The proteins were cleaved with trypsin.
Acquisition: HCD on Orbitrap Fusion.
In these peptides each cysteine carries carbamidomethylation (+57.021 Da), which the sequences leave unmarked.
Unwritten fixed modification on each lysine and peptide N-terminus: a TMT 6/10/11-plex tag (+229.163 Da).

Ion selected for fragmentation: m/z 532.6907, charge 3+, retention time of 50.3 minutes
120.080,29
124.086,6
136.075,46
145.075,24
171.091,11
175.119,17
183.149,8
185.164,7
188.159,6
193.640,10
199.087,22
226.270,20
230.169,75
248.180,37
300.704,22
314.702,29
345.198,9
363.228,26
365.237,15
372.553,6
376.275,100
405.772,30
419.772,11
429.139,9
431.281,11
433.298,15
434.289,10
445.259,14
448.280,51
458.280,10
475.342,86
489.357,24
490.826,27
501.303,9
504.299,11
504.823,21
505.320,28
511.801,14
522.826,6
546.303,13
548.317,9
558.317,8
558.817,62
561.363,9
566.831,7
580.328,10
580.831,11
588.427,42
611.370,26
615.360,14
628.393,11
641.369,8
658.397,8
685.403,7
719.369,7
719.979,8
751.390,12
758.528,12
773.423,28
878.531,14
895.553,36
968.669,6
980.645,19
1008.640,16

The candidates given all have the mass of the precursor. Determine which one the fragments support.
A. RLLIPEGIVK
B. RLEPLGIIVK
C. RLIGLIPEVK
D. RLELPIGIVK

Answer B: RLEPLGIIVK. Number of matched b and y ions: 7 for A, 15 for B, 4 for C and 12 for D.

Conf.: secure
Matched peaks: [(193.640, "b1^2+"), (230.169, "cleaved tag"), (314.702, "b3^2+"), (363.228, "b4^2+"), (376.275, "y1"), (419.772, "b5^2+"), (448.280, "b6^2+"), (475.342, "y2"), (504.823, "b7^2+"), (561.363, "b8^2+"), (588.427, "y3"), (611.370, "b3-NH3"), (628.393, "b3"), (758.528, "y5"), (878.531, "b6-NH3"), (895.553, "b6"), (968.669, "y7"), (980.645, "a7"), (1008.640, "b7")]